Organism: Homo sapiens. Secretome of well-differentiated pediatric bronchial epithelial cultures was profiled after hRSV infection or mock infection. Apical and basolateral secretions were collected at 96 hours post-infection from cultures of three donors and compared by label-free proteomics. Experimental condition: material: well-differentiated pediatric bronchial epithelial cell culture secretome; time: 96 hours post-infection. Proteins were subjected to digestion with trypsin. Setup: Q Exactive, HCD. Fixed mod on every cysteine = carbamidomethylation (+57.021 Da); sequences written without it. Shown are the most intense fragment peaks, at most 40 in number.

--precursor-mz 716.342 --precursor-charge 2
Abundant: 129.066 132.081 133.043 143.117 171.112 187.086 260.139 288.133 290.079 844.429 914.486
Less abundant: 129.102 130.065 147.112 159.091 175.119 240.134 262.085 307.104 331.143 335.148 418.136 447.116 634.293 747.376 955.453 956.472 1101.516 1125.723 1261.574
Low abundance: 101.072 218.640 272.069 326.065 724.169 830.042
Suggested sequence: AVCEQPLGLECR
How sure: very strong
Bonds covered: 7 of 11 | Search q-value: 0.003 | Protein match: Mucin-5B (MUC5B, Q9HC84) | Taxon: Homo sapiens | Stretches of unproven order: A1-V2, E4-Q5, G8-E10
Marked peaks: 844.429 y7, 133.043 immonium C(cam), 143.117 a2, 171.112 b2, 634.293 y5, 331.143 b3, 335.148 y2, 418.136 internal-CEQ, 175.119 y1, 1261.574 y10, 1101.516 y9, 747.376 y6, 955.453 y8-17, 101.072 immonium Q